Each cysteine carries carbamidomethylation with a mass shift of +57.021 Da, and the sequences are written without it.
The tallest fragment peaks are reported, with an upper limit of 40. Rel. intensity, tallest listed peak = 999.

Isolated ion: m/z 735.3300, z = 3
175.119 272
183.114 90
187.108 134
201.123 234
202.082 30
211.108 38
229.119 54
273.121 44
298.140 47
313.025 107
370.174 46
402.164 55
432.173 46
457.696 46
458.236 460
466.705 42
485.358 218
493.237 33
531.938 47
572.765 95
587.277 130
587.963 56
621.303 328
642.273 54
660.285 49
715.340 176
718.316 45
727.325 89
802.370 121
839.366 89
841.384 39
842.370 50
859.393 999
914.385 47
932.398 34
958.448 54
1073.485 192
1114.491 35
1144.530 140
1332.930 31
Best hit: EVSSQESNAQAN[Deamidated]VGSQEPADR - very strong, 99%
Modified residues: deamidation on N12; Error: +2.6 ppm; Source protein: Cyclic nucleotide-gated channel alpha-3 (CNGA3, Q16281); Organism: Homo sapiens; Residues whose order the peaks leave open: E1-V2, S3-E6, S7-A9, N12-V13, P18-D20
Peaks accounted for: {"y1": 175.119, "VS internal": 187.108, "a2": 201.123, "SN internal": 202.082, "b2-H2O": 211.108, "b2": 229.119, "y2-NH3": 273.121, "b3-H2O": 298.140, "ESNA internal": 402.164, "SSQE internal": 432.173, "y4": 458.236, "y11++": 572.765, "y5": 587.277, "b6-H2O": 642.273, "b6": 660.285, "y6": 715.340, "y7": 802.370, "y8-H2O": 841.384, "y8-NH3": 842.370, "y8": 859.393, "b9-H2O": 914.385, "b9": 932.398, "y10": 1073.485, "y11": 1144.530}

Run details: Origin (species): Homo sapiens. Proteins were subjected to digestion with trypsin. Dissociation method: HCD.